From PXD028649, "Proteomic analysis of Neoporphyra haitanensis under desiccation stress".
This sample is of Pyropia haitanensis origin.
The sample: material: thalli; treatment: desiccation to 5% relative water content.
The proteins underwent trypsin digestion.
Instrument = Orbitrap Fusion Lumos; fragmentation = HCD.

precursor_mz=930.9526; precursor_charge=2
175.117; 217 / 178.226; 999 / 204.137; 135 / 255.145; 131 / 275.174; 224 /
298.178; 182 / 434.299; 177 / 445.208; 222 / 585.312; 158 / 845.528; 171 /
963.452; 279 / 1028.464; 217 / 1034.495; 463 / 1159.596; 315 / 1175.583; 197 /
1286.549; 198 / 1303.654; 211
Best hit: SPIM[+15.9949]IQFSNGGGAFYAGK
Match confidence: 0.90
Alternatives: none
Calculated monoisotopic mass: 1859.8876 Da; Mass error: +1.6 ppm; Bond coverage: 7 of 17; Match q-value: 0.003; Protein: Uncharacterized protein (I4F81_004361, A0ACC3BUR7); Position in protein: 54-71
Assigned peaks:
- y2, 204.137
- y3, 275.174
- b3, 298.178
- b4, 445.208
- y5, 585.312
- y11, 1028.464
- b9, 1034.495